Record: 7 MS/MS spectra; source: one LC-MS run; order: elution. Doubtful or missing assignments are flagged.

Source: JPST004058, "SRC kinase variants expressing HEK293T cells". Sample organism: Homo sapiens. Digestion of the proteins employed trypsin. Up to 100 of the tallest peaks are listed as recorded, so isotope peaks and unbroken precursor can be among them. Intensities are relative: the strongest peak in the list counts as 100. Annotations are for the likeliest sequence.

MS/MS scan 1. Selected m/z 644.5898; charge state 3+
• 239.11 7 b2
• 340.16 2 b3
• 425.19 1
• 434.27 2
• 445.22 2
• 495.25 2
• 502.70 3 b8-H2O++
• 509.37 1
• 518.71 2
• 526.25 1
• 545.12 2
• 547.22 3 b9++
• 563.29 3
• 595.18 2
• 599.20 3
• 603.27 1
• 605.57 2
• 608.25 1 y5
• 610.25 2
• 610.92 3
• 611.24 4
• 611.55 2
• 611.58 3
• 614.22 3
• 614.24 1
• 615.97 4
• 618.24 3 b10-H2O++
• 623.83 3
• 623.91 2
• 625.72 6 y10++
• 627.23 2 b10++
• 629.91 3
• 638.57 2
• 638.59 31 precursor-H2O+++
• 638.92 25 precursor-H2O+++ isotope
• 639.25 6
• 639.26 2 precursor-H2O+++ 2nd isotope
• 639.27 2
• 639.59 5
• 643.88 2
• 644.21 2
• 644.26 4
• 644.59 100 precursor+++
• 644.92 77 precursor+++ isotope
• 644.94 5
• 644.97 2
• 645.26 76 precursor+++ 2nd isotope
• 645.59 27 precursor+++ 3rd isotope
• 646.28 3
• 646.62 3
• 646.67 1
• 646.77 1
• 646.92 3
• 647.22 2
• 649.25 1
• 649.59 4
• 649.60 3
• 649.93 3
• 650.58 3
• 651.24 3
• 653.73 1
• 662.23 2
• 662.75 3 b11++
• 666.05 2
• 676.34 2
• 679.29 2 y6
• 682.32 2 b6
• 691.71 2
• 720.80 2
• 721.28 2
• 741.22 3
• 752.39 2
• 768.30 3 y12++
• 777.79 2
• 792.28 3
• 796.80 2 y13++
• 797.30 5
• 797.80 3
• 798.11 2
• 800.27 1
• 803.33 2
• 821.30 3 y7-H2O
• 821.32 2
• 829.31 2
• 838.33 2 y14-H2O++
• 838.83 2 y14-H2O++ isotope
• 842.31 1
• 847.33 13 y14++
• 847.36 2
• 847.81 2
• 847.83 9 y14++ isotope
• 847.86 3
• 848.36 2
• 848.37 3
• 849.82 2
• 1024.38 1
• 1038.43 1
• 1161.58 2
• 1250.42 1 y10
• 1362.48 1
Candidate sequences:
1) THTGERPY[Phospho]AC[Carbamidomethyl]ADC[Carbamidomethyl]GTR [fairly confident, 90%]
Calculated mass: 1930.7451 Da
Bonds covered: 7 of 15
Source protein: Zinc finger protein 771 (ZNF771, Q7L3S4)
Measured neutral mass: 1930.748 Da

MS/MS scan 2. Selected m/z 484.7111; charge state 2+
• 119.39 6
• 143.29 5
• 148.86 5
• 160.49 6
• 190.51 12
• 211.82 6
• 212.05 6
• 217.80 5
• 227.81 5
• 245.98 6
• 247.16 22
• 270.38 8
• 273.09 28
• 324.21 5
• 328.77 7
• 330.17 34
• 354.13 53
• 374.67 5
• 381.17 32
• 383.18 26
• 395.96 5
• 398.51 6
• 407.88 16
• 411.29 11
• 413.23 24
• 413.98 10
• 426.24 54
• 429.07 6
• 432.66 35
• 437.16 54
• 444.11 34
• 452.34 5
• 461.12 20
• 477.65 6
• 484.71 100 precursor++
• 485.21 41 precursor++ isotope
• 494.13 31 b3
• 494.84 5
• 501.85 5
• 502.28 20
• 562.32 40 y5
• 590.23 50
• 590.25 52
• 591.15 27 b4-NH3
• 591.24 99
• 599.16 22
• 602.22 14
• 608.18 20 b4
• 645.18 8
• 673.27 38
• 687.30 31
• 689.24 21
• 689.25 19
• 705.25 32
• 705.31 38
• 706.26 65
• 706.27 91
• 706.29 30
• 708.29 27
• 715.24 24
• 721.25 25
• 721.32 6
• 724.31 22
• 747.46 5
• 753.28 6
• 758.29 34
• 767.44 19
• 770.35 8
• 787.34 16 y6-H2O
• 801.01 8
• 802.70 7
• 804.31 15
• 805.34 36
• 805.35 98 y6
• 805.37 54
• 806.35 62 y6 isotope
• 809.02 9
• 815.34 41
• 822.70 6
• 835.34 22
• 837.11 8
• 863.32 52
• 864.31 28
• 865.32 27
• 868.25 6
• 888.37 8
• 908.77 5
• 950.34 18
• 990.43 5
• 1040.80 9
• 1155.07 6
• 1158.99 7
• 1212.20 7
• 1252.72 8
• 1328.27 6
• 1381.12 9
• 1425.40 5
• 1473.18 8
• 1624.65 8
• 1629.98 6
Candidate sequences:
1) YY[Phospho]SNLTK [fairly confident, 90%]
Calculated mass: 967.4052 Da
Bonds covered: 4 of 6
Source protein: Eukaryotic elongation factor 2 kinase (EEF2K, O00418)
Measured neutral mass: 967.408 Da

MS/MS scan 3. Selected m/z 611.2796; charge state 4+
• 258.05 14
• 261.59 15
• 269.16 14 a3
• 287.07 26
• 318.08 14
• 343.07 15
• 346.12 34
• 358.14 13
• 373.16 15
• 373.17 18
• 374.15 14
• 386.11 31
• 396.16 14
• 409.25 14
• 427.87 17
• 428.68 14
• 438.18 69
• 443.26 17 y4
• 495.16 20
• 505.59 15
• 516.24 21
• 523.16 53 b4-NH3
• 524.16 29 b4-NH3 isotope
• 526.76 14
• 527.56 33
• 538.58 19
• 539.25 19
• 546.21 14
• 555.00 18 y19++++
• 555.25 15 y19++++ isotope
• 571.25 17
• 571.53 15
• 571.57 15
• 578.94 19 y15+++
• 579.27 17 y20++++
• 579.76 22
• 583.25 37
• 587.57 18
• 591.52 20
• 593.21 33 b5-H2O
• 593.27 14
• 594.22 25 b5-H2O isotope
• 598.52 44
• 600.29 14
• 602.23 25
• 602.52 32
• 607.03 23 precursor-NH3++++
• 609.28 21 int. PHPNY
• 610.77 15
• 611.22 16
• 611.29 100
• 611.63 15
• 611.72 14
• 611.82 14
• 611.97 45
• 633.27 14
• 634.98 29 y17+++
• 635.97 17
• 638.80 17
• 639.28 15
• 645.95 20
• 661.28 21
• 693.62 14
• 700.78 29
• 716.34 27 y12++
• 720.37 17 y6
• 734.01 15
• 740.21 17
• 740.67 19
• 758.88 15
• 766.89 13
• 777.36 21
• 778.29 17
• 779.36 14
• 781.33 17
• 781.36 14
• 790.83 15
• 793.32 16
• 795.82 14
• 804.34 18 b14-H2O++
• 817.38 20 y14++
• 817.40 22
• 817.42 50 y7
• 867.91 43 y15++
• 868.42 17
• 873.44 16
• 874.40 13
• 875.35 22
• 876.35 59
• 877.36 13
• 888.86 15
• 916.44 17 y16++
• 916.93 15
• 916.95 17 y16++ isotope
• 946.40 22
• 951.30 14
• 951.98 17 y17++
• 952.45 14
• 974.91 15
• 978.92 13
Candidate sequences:
1) QPAY[Phospho]APTTTDHQPHPNYPAQK [fairly confident, 90%]
Calculated mass: 2441.0801 Da
Bonds covered: 10 of 20
Measured neutral mass: 2441.089 Da

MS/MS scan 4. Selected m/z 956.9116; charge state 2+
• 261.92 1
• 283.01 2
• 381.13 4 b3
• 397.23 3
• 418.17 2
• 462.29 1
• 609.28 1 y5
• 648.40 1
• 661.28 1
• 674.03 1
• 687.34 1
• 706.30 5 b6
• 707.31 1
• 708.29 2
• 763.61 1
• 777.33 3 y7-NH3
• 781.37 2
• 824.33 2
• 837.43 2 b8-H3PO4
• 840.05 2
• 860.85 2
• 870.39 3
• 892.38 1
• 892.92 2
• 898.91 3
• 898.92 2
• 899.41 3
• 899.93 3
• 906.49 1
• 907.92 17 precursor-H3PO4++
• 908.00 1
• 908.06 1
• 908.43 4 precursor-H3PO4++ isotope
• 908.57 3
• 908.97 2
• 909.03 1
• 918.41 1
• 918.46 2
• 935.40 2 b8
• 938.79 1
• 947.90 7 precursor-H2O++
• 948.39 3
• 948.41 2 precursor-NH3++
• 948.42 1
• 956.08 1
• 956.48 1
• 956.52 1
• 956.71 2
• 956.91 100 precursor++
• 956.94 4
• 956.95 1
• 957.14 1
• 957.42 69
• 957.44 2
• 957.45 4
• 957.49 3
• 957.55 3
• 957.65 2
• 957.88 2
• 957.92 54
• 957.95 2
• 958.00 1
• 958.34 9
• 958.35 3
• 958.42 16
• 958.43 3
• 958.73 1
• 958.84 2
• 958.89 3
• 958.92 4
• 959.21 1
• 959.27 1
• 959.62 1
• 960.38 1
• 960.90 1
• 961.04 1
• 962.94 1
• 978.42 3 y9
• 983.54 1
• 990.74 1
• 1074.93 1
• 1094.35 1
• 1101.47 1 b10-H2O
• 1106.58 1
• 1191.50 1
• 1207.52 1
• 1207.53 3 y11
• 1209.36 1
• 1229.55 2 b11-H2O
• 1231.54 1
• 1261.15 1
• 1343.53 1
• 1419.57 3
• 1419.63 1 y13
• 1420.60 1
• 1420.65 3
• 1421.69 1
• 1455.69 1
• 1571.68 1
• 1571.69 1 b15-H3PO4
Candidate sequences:
1) RGS[Phospho]LPDTQPSQGPST[Phospho]PK [tentative, 55%]
2) RGS[Phospho]LPDTQPS[Phospho]QGPSTPK [doubtful, 15%]
3) RGS[Phospho]LPDTQPSQGPS[Phospho]TPK [doubtful, 15%]
Source protein: Kinesin-like protein KIF18B (KIF18B, Q86Y91)
Measured neutral mass: 1911.809 Da

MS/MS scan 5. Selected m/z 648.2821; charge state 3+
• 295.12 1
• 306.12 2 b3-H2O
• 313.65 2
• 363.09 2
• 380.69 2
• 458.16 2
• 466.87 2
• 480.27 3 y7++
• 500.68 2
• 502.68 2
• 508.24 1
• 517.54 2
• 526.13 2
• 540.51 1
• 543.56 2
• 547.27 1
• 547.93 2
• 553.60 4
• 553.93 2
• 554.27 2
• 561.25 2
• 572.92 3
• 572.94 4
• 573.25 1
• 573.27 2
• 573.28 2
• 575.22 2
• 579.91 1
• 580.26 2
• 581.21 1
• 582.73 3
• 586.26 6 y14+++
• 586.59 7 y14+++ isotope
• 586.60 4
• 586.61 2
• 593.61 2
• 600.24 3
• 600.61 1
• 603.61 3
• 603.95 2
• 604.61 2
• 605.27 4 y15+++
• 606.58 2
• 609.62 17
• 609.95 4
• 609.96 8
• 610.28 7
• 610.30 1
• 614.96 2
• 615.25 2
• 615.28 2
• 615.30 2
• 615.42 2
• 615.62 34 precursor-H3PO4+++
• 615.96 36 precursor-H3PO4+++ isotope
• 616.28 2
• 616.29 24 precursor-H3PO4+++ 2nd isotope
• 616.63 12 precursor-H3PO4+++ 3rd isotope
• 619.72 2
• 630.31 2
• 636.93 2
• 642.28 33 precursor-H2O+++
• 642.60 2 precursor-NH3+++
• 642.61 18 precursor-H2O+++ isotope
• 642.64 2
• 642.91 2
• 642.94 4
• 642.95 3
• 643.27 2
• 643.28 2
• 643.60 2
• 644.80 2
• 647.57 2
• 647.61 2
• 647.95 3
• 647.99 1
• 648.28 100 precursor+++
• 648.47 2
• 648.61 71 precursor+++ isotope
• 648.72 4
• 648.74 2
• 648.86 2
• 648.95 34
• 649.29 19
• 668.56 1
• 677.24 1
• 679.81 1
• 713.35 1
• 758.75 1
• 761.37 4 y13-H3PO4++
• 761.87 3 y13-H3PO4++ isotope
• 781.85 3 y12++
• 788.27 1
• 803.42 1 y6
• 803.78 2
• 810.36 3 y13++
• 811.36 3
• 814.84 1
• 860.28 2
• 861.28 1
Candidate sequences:
1) EGHGS[Phospho]SSFDRELEREK [tentative, 45%]
2) EGHGSS[Phospho]SFDRELEREK [doubtful, 30%]
3) EGHGSSS[Phospho]FDRELEREK [doubtful, 10%]
Source protein: Pre-mRNA-splicing factor 38B (PRPF38B, Q5VTL8)
Measured neutral mass: 1941.824 Da

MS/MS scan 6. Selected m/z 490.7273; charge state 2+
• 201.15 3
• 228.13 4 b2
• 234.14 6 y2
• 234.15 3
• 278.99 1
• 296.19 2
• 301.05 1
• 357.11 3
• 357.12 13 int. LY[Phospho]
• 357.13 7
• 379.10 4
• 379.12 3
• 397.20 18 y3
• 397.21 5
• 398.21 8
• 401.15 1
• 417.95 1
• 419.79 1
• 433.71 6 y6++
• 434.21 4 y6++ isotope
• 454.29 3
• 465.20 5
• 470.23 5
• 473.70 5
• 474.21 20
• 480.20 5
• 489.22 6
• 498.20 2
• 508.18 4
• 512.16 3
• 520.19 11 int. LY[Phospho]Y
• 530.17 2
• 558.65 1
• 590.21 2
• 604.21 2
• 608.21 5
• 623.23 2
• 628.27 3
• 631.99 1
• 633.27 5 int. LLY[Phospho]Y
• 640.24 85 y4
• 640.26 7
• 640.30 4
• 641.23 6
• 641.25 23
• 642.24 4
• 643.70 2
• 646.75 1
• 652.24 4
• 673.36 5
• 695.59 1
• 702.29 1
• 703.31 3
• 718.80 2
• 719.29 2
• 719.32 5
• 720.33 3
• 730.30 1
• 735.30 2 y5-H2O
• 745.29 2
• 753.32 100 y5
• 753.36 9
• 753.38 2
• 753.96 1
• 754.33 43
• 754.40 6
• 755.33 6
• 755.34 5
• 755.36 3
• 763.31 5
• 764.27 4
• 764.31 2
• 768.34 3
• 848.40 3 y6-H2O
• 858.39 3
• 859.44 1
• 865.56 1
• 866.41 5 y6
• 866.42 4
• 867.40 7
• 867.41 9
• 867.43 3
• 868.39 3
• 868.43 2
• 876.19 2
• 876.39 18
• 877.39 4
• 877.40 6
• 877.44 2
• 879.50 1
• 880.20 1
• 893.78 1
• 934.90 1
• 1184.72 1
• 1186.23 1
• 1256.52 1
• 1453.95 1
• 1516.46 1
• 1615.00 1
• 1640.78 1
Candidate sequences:
1) NLLY[Phospho]YSK [fairly confident, 90%]
2) NLLYY[Phospho]SK [doubtful, 5%]
Calculated mass: 979.4416 Da
Bonds covered: 5 of 6
Source protein: Zinc finger and BTB domain-containing protein 21 (ZBTB21, Q9ULJ3)
Measured neutral mass: 979.440 Da

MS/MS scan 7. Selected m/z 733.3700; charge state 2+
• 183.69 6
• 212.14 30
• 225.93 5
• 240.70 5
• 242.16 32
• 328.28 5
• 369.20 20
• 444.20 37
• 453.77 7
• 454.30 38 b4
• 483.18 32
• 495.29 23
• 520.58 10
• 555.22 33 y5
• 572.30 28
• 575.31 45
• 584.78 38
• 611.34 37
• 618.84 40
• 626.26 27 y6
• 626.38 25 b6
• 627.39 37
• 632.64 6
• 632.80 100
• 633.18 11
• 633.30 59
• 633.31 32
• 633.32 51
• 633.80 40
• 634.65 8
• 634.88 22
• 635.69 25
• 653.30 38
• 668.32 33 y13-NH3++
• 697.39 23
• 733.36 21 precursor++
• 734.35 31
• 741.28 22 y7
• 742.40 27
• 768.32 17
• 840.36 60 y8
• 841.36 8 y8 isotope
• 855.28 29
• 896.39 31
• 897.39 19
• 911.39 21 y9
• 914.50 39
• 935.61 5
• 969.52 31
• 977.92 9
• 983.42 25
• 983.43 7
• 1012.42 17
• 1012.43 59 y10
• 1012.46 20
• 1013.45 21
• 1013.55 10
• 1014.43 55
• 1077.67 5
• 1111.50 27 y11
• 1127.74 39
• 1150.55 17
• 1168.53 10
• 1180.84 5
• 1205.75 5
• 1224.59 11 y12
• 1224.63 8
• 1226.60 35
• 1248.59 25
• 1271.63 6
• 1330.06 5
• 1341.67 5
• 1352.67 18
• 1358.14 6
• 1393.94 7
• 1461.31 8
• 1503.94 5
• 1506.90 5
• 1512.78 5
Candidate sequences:
1) IQIVTAVDASGS[Phospho]PK [fairly confident, 90%]
2) IQIVTAVDAS[Phospho]GSPK [doubtful, 10%]
Calculated mass: 1464.7225 Da
Bonds covered: 8 of 13
Source protein: Nuclear receptor subfamily 2 group C member 2 (NR2C2, P49116)
Measured neutral mass: 1464.725 Da